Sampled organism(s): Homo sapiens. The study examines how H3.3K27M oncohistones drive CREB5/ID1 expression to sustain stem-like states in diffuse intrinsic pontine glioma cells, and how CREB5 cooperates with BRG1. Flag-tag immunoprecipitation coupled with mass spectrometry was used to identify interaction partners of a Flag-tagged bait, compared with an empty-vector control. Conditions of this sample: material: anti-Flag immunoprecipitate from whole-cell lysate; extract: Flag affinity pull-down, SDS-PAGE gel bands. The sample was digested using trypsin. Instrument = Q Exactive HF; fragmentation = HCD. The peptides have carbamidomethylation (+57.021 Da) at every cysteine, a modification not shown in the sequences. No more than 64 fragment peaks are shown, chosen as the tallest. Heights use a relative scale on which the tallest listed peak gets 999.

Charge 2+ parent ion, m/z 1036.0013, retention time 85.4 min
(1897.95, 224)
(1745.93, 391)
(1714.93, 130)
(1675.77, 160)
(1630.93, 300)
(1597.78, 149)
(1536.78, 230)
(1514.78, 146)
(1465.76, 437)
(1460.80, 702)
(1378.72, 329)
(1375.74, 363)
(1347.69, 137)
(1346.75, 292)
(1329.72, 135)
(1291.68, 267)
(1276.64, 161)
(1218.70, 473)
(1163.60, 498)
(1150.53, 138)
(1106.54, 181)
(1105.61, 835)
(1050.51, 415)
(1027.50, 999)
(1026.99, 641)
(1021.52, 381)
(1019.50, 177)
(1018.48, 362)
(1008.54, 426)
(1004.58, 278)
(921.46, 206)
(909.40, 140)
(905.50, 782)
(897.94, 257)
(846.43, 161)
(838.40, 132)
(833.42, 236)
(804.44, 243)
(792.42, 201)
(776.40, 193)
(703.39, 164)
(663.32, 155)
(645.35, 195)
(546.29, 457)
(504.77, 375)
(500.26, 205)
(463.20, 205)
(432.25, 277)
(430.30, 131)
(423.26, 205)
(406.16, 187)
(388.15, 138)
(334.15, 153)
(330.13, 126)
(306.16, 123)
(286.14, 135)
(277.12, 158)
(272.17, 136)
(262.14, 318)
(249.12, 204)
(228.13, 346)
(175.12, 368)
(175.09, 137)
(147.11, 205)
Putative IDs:
#1 EFEEASSKLEEFVNGLDK [confident, 99%]
Mods: none | Formula: C91H139N21O34 | Calculated monoisotopic mass: 2069.9793 Da | Error: +4.2 ppm | Backbone bonds with an ion: 15 of 17 | Source protein: Regulation of nuclear pre-mRNA domain-containing protein 2 (RPRD2, Q5VT52) | Location: 242-259 | Measured neutral mass: 2069.988 Da
Fragment annotation: 147.11 = y(1)+ | 249.12 = a(2)+ | 262.14 = y(2)+ | 277.12 = b(2)+ | 286.14 = internal GLD | 330.13 = internal EEA | 388.15 = b(3)-H2O+ | 406.16 = b(3)+ | 432.25 = y(4)+ | 546.29 = y(5)+ | 645.35 = y(6)+ | 792.42 = y(7)+ | 833.42 = y(15)++ | 897.94 = y(16)++ | 921.46 = y(8)+ | 1026.99 = p-H2O++ | 1050.51 = y(9)+ | 1150.53 = b(10)+ | 1163.60 = y(10)+ | 1291.68 = y(11)+ | 1378.72 = y(12)+ | 1465.76 = y(13)+ | 1536.78 = y(14)+